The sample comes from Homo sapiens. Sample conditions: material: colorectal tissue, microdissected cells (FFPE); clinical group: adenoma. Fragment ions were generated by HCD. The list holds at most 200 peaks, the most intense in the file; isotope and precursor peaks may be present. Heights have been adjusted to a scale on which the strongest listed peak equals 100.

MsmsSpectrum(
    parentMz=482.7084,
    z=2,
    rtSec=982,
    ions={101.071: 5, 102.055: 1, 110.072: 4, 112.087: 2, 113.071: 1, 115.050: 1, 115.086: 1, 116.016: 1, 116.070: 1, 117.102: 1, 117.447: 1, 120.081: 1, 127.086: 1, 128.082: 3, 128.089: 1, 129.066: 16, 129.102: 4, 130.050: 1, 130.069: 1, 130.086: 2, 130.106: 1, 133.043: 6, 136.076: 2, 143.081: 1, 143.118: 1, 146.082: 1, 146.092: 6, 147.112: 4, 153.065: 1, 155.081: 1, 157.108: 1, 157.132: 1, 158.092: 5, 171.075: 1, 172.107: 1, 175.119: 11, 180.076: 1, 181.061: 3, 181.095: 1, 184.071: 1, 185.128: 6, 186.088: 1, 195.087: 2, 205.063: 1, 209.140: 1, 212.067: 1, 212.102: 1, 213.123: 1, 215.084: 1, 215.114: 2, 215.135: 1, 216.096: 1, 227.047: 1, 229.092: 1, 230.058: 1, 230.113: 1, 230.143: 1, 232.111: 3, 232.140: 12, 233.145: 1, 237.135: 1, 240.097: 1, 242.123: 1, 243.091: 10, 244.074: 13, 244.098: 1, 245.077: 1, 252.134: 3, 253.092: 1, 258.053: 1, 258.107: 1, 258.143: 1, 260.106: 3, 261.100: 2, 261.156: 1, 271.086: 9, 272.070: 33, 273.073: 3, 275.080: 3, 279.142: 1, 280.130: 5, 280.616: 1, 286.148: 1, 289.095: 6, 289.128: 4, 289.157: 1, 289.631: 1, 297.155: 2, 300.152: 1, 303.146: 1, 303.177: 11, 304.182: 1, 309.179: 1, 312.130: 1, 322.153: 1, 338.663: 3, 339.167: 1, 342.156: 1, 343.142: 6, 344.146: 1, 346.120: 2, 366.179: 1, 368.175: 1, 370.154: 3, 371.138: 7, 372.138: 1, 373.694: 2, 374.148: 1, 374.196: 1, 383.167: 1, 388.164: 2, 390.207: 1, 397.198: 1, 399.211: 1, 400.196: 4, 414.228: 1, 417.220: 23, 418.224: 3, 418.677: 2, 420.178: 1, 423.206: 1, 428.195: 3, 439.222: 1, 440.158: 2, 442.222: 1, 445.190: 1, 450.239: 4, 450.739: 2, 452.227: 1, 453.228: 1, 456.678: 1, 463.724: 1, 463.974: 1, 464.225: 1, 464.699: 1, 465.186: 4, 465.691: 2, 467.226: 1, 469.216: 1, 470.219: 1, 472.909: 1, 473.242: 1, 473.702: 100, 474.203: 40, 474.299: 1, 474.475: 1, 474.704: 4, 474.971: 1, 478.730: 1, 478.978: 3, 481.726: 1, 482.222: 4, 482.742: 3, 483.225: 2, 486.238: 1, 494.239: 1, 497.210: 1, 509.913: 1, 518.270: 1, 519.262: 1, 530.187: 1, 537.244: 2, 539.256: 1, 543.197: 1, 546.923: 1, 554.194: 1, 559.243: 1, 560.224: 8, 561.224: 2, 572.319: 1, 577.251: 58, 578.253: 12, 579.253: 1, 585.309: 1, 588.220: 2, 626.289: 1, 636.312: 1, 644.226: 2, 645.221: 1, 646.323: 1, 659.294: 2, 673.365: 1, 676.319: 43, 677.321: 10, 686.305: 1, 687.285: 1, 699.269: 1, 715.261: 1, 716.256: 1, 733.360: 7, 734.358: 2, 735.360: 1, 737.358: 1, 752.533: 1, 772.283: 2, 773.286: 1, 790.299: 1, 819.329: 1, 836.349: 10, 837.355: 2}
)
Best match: QC(+57.02)VC(+57.02)NAGR
Reliability: confident, 99%
Theoretical neutral mass: 963.4015 Da; Precursor mass error: +0.8 ppm; Share of listed intensity explained: 72%; Backbone bonds with an ion: 7 of 7
Marked peaks: 101.07 is a1 | 112.09 is imm. R-NH3 | 129.07 is internal-AG | 130.07 is internal-AG+i | 133.04 is imm. C(cam) | 157.11 is y1-H2O | 158.09 is y1-NH3 | 175.12 is y1 | 186.09 is internal-NA | 215.11 is y2-NH3 | 232.11 is internal-C(+57.02)V-CO | 232.14 is y2 | 233.15 is y2+i | 260.11 is internal-C(+57.02)V | 261.10 is a2 | 271.09 is b2-H2O | 272.07 is b2-NH3 | 273.07 is b2-NH3+i | 275.08 is internal-C(+57.02)N | 280.62 is y5-NH3^2 | 286.15 is y3-NH3 | 289.10 is b2 | 289.13 is y5^2 | 289.63 is y5^2+i | 303.18 is y3 | 304.18 is y3+i | 338.66 is y6^2 | 339.17 is y6^2+i | 346.12 is internal-C(+57.02)NA | 370.15 is b3-H2O | 371.14 is b3-NH3 | 372.14 is b3-NH3+i | 374.15 is internal-VC(+57.02)N | 388.16 is b3 | 399.21 is y4-H2O | 400.20 is y4-NH3 | 417.22 is y4 | 418.22 is y4+i | 418.68 is y7^2 | 473.70 is precursor-H2O^2 | 474.20 is precursor-H2O^2+i | 474.70 is precursor-H2O^2+2i | 530.19 is b4-H2O | 560.22 is y5-NH3 | 561.22 is y5-NH3+i | 577.25 is y5 | 578.25 is y5+i | 579.25 is y5+2i | 644.23 is b5-H2O | 659.29 is y6-NH3 | 676.32 is y6 | 677.32 is y6+i | 715.26 is b6-H2O | 772.28 is b7-H2O | 773.29 is b7-H2O+i | 790.30 is b7 | 819.33 is y7-NH3 | 836.35 is y7 | 837.36 is y7+i